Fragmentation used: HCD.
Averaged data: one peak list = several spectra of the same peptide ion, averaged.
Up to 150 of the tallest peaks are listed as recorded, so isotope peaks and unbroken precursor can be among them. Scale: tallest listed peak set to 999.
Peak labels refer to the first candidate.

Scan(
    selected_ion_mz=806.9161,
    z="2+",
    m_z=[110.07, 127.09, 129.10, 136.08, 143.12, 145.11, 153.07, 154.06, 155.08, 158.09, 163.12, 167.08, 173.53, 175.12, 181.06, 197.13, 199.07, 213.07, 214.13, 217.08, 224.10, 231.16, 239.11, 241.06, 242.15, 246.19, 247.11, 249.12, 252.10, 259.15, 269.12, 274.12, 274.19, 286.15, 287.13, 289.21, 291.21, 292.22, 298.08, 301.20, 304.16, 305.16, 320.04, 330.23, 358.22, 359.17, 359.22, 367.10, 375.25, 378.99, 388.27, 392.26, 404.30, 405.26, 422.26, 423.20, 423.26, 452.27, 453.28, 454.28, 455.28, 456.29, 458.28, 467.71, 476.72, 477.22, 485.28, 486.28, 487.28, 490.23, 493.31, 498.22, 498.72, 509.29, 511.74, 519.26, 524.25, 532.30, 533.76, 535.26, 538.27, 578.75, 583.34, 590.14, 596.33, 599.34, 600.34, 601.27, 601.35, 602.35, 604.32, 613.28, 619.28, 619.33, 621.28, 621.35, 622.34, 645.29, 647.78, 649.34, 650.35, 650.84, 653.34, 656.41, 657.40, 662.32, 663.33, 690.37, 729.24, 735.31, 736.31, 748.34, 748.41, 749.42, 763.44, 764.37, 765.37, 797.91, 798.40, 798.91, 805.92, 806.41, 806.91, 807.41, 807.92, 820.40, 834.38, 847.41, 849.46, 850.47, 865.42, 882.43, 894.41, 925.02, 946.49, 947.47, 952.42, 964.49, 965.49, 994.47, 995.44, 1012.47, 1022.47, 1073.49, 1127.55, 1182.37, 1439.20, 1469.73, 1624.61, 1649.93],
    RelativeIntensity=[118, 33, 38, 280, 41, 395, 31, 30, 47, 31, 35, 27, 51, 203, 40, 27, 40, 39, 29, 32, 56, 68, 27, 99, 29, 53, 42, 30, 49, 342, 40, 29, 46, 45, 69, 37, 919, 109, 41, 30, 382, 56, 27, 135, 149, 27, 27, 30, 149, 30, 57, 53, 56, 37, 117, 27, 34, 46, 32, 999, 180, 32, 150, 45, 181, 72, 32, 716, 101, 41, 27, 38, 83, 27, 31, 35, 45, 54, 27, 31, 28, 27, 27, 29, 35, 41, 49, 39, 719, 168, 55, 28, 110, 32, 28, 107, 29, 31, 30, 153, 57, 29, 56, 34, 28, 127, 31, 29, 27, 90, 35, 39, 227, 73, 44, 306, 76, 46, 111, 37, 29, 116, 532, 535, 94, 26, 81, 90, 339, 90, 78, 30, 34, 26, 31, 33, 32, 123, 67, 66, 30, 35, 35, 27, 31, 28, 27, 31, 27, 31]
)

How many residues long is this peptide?
10 residues.

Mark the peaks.
291.21: y(1) +K[iTRAQ4plex]
454.28: y(2) +Y
601.35: y(3) +F
748.41: y(4) +F
849.46: y(5) +T
964.49: y(6) +D
1127.55: y(7) +Y
259.15: b(1) +[iTRAQ4plex]-N
358.22: b(2) +V
486.28: b(3) +Q
649.34: b(4) +Y
764.37: b(5) +D
865.42: b(6) +T
274.19: y(1)-NH3
583.34: y(3)-H2O
847.41: b(6)-H2O
994.47: b(7)-H2O
231.16: a(1)
330.23: a(2)
458.28: a(3)
621.35: a(4)
797.91: parent-H2O 2+
798.40: parent-NH3 2+
806.91: parent 2+
199.07: internal DT-H2O
217.08: internal DT
249.12: internal TF
136.08: imm. Y
145.11: whole tag
292.22: y(1) isotope
359.22: b(2) isotope
455.28: y(2) isotope
456.29: y(2) 2nd isotope
487.28: b(3) isotope
602.35: y(3) isotope
622.34: a(4) isotope
650.35: b(4) isotope
749.42: y(4) isotope
765.37: b(5) isotope
798.91: parent-NH3 2+ isotope
807.41: parent 2+ isotope
807.92: parent 2+ 2nd isotope
850.47: y(5) isotope
965.49: y(6) isotope

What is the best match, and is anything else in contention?
[iTRAQ4plex]-NVQYDTFFYK[iTRAQ4plex]
Match confidence: 99%
Competing matches: none close

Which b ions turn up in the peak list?
b1, b2, b3, b4, b5 and b6.

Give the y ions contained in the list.
y1, y2, y3, y4, y5, y6 and y7.